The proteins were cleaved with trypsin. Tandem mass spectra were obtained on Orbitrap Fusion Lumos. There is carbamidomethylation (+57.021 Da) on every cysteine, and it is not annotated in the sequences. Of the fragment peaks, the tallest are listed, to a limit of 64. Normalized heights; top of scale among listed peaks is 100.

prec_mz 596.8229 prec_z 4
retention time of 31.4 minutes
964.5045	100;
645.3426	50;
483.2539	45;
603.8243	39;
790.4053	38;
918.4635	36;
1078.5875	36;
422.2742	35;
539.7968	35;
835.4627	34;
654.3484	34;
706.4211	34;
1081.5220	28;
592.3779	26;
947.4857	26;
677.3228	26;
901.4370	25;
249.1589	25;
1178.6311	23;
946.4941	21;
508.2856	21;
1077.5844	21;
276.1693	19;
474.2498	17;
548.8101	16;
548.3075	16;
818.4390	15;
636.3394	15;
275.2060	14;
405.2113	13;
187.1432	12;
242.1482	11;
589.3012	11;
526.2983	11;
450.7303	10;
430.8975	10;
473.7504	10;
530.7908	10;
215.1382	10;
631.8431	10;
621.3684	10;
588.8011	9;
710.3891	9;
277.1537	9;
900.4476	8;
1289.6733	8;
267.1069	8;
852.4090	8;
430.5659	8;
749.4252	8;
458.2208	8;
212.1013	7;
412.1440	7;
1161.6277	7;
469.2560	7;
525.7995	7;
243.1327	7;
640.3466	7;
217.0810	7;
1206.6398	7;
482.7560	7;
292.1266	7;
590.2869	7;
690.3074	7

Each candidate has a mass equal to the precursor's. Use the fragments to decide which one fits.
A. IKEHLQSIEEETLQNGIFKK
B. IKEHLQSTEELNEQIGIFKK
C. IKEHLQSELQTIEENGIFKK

Answer: C
b and y ions that find a matching peak: 10 for A, 8 for B and 19 for C.

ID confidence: 99%
Peak labels: [(964.5045, "y8"), (645.3426, "b11-18^2"), (483.2539, "b8^2"), (603.8243, "b10^2"), (1078.5875, "b9"), (422.2742, "y3"), (539.7968, "b9^2"), (835.4627, "y7"), (654.3484, "b11^2"), (706.4211, "y6"), (592.3779, "y5"), (947.4857, "b8-18"), (1178.6311, "y10"), (946.4941, "y8-18"), (508.2856, "b4"), (1077.5844, "y9"), (276.1693, "internal-FK"), (474.2498, "b8-18^2"), (275.2060, "y2"), (187.1432, "internal-TI-28"), (242.1482, "internal-LQ"), (473.7504, "y8-18^2"), (530.7908, "b9-18^2"), (215.1382, "internal-TI"), (621.3684, "b5"), (710.3891, "y12^2"), (1289.6733, "b11-18"), (267.1069, "internal-EH"), (749.4252, "b6"), (458.2208, "internal-LQSE"), (243.1327, "internal-EL"), (217.0810, "internal-SE"), (1206.6398, "b10"), (482.7560, "y8^2")]